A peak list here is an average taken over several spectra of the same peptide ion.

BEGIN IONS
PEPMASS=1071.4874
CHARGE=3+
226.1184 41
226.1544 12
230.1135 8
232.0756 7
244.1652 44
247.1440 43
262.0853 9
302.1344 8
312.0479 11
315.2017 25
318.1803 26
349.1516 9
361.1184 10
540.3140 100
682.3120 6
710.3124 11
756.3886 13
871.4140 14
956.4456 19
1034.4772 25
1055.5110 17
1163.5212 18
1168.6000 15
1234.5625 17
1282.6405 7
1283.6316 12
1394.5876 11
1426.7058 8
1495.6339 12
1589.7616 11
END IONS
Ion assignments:
| m/z | ion |
|---|---|
| 244.17 | y2 |
| 315.20 | y3 |
| 540.31 | y5 |
| 756.39 | y7 |
| 871.41 | y8 |
| 1034.48 | y9 |
| 1163.52 | y10 |
| 1234.56 | y11 |
| 1394.59 | y12 |
| 1495.63 | y13 |
| 247.14 | b2 |
| 318.18 | b3 |
| 956.45 | b9 |
| 1055.51 | b10 |
| 1168.60 | b11 |
| 1282.64 | b12 |
| 1426.71 | b14 |
| 1589.76 | b15 |
| 226.15 | y2-H2O |
| 226.12 | internal-PQ |
| 230.11 | internal-QT |
| 232.08 | internal-C[+57.0215]A |
| 262.09 | internal-TC[+57.0215] |
| 349.15 | internal-GYQ |
| 361.12 | internal-C[+57.0215]AE |
Peptide call: FVALDDTGHVINSGYQTC[+57.0215]AEYDTDPQAPK (prob. 99%)
Molecular formula: C139H206N36O50S
Share of listed intensity explained: 92%
Cleavages seen: 18 of 28
Order not shown by the fragments: F1-V2, L4-H9, S13-G14, T23-D24, P25-Q26, P28-K29

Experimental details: This sample is of Escherichia coli origin. Fragmented using HCD.